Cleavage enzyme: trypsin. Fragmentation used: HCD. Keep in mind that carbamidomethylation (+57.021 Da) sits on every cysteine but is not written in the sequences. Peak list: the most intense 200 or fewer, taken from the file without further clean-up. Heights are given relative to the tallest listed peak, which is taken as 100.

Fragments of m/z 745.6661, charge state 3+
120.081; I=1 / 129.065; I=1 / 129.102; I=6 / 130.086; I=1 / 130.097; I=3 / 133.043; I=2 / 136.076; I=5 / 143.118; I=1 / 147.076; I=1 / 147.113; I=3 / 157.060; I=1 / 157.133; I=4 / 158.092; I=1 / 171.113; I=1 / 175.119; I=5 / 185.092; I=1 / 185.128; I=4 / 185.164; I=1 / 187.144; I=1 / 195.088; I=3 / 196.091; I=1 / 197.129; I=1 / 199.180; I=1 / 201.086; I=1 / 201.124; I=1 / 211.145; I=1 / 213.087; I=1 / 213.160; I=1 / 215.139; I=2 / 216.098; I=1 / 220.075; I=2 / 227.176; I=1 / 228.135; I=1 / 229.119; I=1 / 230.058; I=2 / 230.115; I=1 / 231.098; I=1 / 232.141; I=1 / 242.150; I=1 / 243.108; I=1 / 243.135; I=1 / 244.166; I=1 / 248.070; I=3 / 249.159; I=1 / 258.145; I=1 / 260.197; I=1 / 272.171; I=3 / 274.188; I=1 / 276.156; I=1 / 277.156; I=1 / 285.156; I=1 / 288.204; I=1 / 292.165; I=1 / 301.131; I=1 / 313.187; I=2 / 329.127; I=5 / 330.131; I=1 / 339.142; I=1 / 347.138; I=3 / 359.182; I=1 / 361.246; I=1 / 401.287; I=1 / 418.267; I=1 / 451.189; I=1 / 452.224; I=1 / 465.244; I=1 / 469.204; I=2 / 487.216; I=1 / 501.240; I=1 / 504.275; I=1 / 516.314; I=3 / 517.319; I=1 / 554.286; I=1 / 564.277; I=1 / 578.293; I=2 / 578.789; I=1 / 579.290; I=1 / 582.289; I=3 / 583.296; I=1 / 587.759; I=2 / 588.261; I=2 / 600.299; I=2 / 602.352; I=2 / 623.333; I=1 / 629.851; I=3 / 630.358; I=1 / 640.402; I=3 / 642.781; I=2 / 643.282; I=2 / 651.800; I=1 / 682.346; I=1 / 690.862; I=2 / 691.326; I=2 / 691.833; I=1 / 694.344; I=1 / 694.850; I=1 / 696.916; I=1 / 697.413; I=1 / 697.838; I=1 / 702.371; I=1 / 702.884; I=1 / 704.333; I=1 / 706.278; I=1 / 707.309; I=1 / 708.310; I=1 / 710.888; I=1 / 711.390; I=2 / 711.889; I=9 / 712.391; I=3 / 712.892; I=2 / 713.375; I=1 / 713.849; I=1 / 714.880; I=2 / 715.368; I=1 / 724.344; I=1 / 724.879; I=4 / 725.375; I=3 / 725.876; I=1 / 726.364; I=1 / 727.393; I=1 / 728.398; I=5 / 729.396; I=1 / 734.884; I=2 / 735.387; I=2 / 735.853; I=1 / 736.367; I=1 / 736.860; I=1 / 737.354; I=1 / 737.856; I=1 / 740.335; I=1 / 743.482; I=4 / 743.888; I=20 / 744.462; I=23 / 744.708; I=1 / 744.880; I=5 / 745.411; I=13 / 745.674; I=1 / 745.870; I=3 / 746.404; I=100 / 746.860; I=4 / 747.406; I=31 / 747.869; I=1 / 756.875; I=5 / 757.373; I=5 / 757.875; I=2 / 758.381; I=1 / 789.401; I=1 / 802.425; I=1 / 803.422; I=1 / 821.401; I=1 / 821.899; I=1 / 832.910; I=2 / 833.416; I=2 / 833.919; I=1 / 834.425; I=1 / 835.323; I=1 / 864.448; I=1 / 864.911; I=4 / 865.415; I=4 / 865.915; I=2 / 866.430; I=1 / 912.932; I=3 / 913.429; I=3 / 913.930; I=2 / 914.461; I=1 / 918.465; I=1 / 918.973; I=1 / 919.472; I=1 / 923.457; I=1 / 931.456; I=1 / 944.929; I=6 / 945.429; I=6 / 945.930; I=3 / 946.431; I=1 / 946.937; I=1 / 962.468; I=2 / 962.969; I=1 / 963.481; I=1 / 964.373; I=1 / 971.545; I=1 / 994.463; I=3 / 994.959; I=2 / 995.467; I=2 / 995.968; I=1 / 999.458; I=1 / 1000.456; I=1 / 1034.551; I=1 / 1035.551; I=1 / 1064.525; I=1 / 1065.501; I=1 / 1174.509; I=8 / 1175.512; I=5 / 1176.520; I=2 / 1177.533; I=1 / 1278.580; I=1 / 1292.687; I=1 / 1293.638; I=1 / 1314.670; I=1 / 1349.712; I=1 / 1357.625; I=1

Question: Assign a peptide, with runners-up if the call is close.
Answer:
1. CSVCSEPIM(+15.99)PEPGRDETVR (almost certain)

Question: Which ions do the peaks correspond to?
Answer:
y1 175.119
y2 274.188
y4 504.275
y8++ 465.244
y10++ 578.293
y11++ 651.800
y13++ 756.875
y14++ 821.401
y15++ 864.911
y16++ 944.929
y17++ 994.463
b2 248.070
b3 347.138
y1-NH3 158.092
y13-CH4SO++ 724.879
y14-CH4SO++ 789.401
y15-CH4SO++ 832.910
y16-CH4SO++ 912.932
y17-CH4SO++ 962.468
b2-H2O 230.058
b3-H2O 329.127
a1 133.043
a2 220.075
b3-H2O iso1 330.131
y13-CH4SO++ iso1 725.375
y13-CH4SO++ iso2 725.876
y13++ iso1 757.373
y13++ iso2 757.875
y13++ iso3 758.381
y14++ iso1 821.899
y15-CH4SO++ iso1 833.416
y15-CH4SO++ iso2 833.919
y15-CH4SO++ iso3 834.425
y15++ iso1 865.415
y15++ iso2 865.915
y16-CH4SO++ iso1 913.429
y16-CH4SO++ iso2 913.930
y16++ iso1 945.429
y16++ iso2 945.930
y16++ iso3 946.431
y17-CH4SO++ iso1 962.969
y17++ iso1 994.959
y17++ iso2 995.467
y17++ iso3 995.968

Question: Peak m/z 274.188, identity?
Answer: Ion: y2. m/z: 274.188. Corresponds to the last 2 residues (VR), charge 1+.

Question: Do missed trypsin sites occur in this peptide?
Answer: The sequence shows 1: after R14.